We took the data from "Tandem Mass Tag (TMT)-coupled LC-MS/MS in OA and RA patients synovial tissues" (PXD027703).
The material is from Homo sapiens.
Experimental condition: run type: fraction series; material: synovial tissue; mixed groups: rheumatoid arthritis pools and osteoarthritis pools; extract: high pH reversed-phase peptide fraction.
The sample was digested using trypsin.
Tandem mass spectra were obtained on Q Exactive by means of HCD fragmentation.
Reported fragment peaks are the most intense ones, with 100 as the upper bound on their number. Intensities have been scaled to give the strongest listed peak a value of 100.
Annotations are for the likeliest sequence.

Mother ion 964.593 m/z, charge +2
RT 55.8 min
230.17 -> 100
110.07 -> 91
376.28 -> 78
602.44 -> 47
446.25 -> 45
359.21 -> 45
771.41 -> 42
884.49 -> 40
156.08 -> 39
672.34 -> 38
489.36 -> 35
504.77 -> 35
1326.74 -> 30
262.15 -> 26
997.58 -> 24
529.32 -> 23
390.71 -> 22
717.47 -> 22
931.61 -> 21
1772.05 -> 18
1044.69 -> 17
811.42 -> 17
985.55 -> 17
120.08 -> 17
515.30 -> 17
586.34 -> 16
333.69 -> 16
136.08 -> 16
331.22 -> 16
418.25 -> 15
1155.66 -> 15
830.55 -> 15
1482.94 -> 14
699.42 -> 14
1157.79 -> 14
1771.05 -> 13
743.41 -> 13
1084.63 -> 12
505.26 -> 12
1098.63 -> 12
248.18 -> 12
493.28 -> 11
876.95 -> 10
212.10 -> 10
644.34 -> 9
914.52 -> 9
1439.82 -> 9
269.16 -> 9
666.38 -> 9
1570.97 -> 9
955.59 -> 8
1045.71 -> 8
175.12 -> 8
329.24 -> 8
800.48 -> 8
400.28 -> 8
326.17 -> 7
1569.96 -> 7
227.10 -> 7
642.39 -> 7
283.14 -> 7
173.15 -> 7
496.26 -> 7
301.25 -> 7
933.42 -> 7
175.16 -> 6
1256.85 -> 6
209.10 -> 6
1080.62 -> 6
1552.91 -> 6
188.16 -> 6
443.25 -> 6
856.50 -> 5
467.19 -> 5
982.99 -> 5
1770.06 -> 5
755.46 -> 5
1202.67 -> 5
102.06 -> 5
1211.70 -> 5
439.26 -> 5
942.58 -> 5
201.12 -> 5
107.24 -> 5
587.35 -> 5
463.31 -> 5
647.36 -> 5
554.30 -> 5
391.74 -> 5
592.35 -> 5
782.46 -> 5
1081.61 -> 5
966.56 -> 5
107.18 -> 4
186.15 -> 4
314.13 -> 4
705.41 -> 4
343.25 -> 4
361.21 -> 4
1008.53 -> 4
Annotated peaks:
| m/z | ion |
|---|---|
| 376.28 | y1 +K[TMT6plex] |
| 489.36 | y2 +L |
| 602.44 | y3 +I |
| 717.47 | y4 +D |
| 830.55 | y5 +L |
| 931.61 | y6 +T |
| 1044.69 | y7 +L |
| 1256.85 | y9 +VL |
| 1482.94 | y11 +PE |
| 1569.96 | y12 +S |
| 359.21 | b1 +[TMT6plex]-E |
| 446.25 | b2 +S |
| 672.34 | b4 +PE |
| 771.41 | b5 +V |
| 884.49 | b6 +L |
| 997.58 | b7 +L |
| 1098.63 | b8 +T |
| 1211.70 | b9 +L |
| 1326.74 | b10 +D |
| 1439.82 | b11 +I |
| 1552.91 | b12 +L |
| 1080.62 | b8-H2O |
| 331.22 | a1 |
| 418.25 | a2 |
| 515.30 | a3 |
| 743.41 | a5 |
| 856.50 | a6 |
| 955.59 | prec-H2O(2+) |
| 227.10 | internal PE |
| 314.13 | internal SPE |
| 326.17 | internal PEV |
| 443.25 | internal LTLD |
| 102.06 | Imm-E |
| 230.17 | whole tag |
| 1570.97 | y12 M+1 |
Hits:
#1 [TMT6plex]-ESPEVLLTLDILK[TMT6plex]: 99%
Modifications: a TMT 6/10/11-plex tag on the N-terminus and a TMT 6/10/11-plex tag on K13 | Formula: C83[13C]8H156N16[15N]2O26 | Cleavages seen: 11 of 12 | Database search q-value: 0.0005 | Source protein: Cytoplasmic dynein 1 heavy chain 1 (DYNC1H1, Q14204) | Organism: Homo sapiens | Neutral mass: 1927.171 Da | Order taken from the database: P3-E4